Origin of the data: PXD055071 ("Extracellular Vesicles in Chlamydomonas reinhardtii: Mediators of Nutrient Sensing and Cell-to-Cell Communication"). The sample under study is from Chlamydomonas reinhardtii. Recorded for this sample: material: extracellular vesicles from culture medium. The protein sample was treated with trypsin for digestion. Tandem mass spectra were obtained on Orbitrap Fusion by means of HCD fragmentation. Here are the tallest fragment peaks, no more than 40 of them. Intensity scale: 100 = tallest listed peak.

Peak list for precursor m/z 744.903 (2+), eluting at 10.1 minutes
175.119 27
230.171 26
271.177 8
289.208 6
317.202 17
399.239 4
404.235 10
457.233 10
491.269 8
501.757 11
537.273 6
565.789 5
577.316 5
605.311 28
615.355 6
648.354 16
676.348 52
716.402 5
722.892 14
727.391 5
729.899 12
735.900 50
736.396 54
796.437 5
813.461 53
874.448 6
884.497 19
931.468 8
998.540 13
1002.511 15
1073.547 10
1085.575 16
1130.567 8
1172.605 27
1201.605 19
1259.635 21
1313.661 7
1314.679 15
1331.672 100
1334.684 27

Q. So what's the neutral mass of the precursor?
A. Applying (m/z − 1.00728) × 2 yields 1487.791 Da.

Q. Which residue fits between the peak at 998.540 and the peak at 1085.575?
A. The distance between the peaks is 87.035, which fits the residue mass of serine (S), 87.032.

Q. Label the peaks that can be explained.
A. 175.119 -> y_1, 615.355 -> y_7, 716.402 -> y_8, 813.461 -> y_9, 884.497 -> y_10, 998.540 -> y_11, 1085.575 -> y_12, 1172.605 -> y_13, 317.202 -> b_1, 404.235 -> b_2, 491.269 -> b_3, 605.311 -> b_4, 676.348 -> b_5, 874.448 -> b_7, 931.468 -> b_8, 1002.511 -> b_9, 1073.547 -> b_10, 1130.567 -> b_11, 1201.605 -> b_12, 1314.679 -> b_13, 271.177 -> y_2-17, 399.239 -> y_4-17, 796.437 -> y_9-17, 289.208 -> a_1, 577.316 -> a_4, 648.354 -> a_5, 735.900 -> parent-18^2+, 736.396 -> parent-17^2+, 230.171 -> whole tag

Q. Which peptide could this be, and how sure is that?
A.
* [+229.1629]-SSSNAPTGAAGALR, 99%

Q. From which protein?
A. Protein transport protein Sec61 subunit beta (SEC61B, A8I6P9), residues 18 to 31 (other genes whose proteins hold it: 1).